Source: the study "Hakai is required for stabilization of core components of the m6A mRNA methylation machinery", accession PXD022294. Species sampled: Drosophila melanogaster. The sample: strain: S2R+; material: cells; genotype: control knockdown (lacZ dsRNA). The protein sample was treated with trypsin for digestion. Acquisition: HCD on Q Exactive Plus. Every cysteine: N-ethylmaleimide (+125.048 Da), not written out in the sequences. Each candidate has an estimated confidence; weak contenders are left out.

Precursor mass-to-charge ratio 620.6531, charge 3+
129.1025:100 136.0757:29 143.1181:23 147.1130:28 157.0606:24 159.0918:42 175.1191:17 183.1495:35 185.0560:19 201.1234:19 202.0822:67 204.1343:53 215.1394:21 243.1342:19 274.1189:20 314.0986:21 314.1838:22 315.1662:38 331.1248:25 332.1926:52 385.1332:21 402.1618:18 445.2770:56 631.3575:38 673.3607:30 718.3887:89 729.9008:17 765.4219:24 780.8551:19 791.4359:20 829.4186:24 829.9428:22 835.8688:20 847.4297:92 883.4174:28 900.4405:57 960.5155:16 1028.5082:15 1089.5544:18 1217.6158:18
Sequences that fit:
  SNEALKQEIESWIQGK	99%
Modified residues: none
Formula: C81H130N22O28
Precursor mass error: -2.7 ppm
Cleavages seen: 14 of 15
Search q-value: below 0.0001
Observed mass: 1858.937 Da
Order not shown by the fragments: S1-N2
Marked peaks: y1 (147.1130), y2 (204.1343), y3 (332.1926), y4 (445.2770), y5 (631.3575), y6 (718.3887), y7 (847.4297), y8 (960.5155), y9 (1089.5544), y10 (1217.6158), y11++ (673.3607), y12++ (729.9008), y13++ (765.4219), y14++ (829.9428), b2 (202.0822), b3 (331.1248), b4 (402.1618), b8 (900.4405), y1-H2O (129.1025), y3-H2O (314.1838), y3-NH3 (315.1662), y7-H2O (829.4186), b2-NH3 (185.0560), b3-NH3 (314.0986), b4-NH3 (385.1332), b8-NH3 (883.4174), int(EI-CO) (215.1394), int(EI) (243.1342), int(SW) (274.1189), imm(W) (159.0918)